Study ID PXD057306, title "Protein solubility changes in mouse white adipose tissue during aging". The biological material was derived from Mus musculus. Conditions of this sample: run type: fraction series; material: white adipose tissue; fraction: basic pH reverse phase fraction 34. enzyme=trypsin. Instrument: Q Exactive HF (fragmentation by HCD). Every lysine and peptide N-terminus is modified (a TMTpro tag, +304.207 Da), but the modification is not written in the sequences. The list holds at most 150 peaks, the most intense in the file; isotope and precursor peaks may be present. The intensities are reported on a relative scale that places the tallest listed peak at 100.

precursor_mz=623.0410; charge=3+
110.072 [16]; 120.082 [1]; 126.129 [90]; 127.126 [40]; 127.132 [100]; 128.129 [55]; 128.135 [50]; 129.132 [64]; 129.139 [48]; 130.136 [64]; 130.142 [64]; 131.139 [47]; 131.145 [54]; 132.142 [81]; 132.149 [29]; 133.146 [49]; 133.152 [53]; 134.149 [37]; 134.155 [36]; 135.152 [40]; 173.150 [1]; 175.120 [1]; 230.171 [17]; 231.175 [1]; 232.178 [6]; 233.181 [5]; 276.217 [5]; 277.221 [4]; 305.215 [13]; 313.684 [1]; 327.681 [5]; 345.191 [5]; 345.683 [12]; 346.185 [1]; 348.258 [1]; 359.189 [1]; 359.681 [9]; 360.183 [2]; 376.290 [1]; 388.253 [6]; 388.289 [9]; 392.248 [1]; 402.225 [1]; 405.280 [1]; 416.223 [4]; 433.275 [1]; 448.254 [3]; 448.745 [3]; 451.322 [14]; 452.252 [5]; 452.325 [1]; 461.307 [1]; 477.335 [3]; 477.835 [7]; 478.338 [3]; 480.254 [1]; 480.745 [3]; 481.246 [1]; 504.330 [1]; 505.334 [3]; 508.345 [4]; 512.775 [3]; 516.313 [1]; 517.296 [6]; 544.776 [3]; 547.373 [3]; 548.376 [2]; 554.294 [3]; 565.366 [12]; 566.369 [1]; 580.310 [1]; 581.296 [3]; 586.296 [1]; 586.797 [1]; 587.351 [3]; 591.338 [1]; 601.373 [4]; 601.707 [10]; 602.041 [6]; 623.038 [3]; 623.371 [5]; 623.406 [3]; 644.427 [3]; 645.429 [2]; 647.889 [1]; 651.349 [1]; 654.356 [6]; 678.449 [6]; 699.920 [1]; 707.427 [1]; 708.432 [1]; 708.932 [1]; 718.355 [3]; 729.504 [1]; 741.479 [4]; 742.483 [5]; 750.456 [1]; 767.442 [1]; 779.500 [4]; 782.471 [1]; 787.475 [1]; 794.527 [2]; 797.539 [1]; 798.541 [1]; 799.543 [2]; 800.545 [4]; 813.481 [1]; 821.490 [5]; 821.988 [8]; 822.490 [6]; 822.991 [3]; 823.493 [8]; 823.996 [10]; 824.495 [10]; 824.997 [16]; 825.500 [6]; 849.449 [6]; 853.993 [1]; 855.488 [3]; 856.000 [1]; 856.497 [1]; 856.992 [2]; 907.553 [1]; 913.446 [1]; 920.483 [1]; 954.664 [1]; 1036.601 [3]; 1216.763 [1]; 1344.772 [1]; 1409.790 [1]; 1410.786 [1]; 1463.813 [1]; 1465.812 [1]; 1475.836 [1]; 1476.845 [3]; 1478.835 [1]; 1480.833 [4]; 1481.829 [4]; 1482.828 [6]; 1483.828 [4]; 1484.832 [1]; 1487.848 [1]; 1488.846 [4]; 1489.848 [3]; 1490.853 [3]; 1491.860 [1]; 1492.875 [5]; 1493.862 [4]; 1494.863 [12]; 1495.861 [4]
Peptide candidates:
#1 M(+15.99)AQFDAKK - probable
Modified residues: oxidation on M1; Elemental formula: C65[13C]21H142N14[15N]6O22S; Calculated monoisotopic mass: 1866.0855 Da; Mass error: +8.4 ppm; Explained intensity: 73%; Cleavages seen: 4 of 7; Protein: Elongation factor 1-gamma (Eef1g, Q9D8N0); Order not shown by the fragments: A2-Q3, F4-D5, A6-K7
Identified fragments:
| m/z | ion |
|---|---|
| 451.322 | y1 |
| 954.664 | y3 |
| 477.835 | y3(2+) |
| 1216.763 | y5 |
| 452.252 | b1 |
| 651.349 | b3 |
| 913.446 | b5 |
| 699.920 | y7-NH3(2+) |
| 587.351 | b3-CH4SO |
| 849.449 | b5-CH4SO |
| 920.483 | b6-CH4SO |
| 601.707 | p-CH4SO(3+) |
| 623.038 | p(3+) |
| 120.082 | F immonium |
| 305.215 | whole tag |
| 126.129 | reporter |
| 127.126 | reporter |
| 127.132 | reporter |
| 128.129 | reporter |
| 128.135 | reporter |
| 129.132 | reporter |
| 129.139 | reporter |
| 130.136 | reporter |
| 130.142 | reporter |
| 131.139 | reporter |
| 131.145 | reporter |
| 132.142 | reporter |
| 132.149 | reporter |
| 133.146 | reporter |
| 133.152 | reporter |
| 134.149 | reporter |
| 134.155 | reporter |
| 135.152 | reporter |
| 452.325 | y1 M+1 |
| 478.338 | y3(2+) M+1 |
| 602.041 | p-CH4SO(3+) M+1 |
| 623.371 | p(3+) M+1 |